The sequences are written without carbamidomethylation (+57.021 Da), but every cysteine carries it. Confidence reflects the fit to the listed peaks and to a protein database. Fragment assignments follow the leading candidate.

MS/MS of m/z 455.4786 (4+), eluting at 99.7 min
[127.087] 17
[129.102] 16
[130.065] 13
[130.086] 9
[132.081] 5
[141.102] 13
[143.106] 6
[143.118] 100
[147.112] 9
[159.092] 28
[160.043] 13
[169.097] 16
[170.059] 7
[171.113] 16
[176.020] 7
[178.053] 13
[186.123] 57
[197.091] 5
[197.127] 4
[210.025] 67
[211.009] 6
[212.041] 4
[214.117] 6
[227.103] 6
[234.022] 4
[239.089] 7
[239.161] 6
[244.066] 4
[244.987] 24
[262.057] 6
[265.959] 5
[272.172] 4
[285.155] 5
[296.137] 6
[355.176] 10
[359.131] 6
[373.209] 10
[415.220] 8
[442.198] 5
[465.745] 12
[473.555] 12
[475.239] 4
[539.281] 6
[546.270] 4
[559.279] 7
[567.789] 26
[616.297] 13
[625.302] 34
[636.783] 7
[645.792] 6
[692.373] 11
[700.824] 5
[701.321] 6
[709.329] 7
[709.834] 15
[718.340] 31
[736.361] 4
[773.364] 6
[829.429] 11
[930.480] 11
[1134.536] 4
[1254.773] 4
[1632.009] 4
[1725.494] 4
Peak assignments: 147.112 y1 +K; 373.209 y3 +PE; 692.373 y5 +RY; 829.429 y6 +H; 415.220 y6++; 930.480 y7 +T; 465.745 y7++; 539.281 y8++ +F; 567.789 y9++ +G; 625.302 y10++ +D; 718.340 y11++ +W; 171.113 b2 +GL; 285.155 b3 +N; 129.102 y1-H2O; 130.086 y1-NH3; 559.279 y9-NH3++; 616.297 y10-H2O++; 709.834 y11-NH3++; 143.118 a2; 186.123 int NV-CO; 214.117 int NV; 227.103 int PE; 546.270 int RYPE; 159.092 W immonium
Candidate: GLNVWDGFTHRYPEK, 99%
Error: +0.2 ppm | Observed mass: 1817.885 Da | Order taken from the database: G1-L2, R11-Y12, P13-E14

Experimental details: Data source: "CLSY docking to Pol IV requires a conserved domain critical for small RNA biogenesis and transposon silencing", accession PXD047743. The analysed material came from Arabidopsis thaliana. Experimental condition: material: flowers, immunoprecipitated. Proteolysis was carried out with trypsin. Acquired on Q Exactive.